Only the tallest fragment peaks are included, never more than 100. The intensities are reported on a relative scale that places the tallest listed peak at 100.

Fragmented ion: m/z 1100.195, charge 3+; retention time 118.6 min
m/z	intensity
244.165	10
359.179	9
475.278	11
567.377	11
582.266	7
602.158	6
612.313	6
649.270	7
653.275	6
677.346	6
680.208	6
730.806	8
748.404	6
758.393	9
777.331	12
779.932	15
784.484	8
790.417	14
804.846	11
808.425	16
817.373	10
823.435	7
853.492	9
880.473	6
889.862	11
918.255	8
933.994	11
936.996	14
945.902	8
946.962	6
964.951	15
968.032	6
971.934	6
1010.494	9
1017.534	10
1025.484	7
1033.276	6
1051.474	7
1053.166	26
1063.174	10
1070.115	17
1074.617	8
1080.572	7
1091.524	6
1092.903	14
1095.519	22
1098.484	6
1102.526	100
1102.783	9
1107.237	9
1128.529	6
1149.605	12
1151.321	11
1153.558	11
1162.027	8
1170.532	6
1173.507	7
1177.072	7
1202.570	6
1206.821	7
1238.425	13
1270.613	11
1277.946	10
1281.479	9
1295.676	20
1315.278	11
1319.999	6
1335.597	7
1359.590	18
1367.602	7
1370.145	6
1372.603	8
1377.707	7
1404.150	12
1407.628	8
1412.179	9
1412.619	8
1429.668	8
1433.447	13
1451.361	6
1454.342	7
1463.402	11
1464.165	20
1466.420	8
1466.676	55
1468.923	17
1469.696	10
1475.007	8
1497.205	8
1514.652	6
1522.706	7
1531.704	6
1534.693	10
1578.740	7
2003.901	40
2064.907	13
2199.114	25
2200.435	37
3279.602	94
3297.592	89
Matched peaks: 475.278: y4, 677.346: y6, 790.417: y7, 1295.676: y12, 1177.072: y22(2+), 817.373: b7, 1335.597: b11, 804.846: b14(2+), 945.902: b17(2+), 2003.901: b18, 779.932: y15-H2O(2+), 1404.150: b26-NH3(2+)
Candidates:
1. KTTDEELEEM[Oxidation]LESGNPAIFTSGIIDSQISK: 90%
Calculated mass: 3297.5810 Da; Backbone bonds with an ion: 9 of 29; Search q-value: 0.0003

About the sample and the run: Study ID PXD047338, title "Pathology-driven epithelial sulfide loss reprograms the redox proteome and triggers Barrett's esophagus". Species sampled: Homo sapiens. Recorded for this sample: material: esophageal biopsy. Digested with trypsin. Instrument used: timsTOF Pro 2.